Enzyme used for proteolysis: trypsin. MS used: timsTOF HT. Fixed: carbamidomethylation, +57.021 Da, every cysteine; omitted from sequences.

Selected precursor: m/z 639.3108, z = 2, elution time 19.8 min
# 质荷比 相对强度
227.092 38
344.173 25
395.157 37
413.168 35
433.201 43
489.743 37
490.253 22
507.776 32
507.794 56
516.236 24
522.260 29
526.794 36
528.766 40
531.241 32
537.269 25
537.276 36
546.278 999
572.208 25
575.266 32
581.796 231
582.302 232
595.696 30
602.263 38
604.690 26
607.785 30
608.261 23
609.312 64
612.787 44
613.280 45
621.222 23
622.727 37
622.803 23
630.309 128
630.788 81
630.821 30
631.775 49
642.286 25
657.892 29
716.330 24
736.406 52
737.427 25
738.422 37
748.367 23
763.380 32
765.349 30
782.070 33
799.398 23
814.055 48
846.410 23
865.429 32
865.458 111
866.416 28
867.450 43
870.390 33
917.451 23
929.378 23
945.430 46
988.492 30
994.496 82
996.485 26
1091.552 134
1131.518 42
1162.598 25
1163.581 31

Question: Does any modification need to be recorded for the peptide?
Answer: No, there is none to report.

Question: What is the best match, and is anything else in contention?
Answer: {"DAPEEFRGQTK": "high, 99%"}

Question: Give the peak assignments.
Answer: [(395.157, "b_4-H2O+"), (413.168, "b_4+"), (537.276, "y_9-H2O++"), (546.278, "y_9++"), (581.796, "y_10++"), (582.302, "y_10++ 13C"), (630.309, "precursor-H2O++"), (630.788, "precursor-NH3++"), (736.406, "y_6+"), (865.458, "y_7+"), (994.496, "y_8+"), (1091.552, "y_9+"), (1131.518, "b_10+"), (1162.598, "y_10+")]

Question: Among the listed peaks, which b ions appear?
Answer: b4 and b10.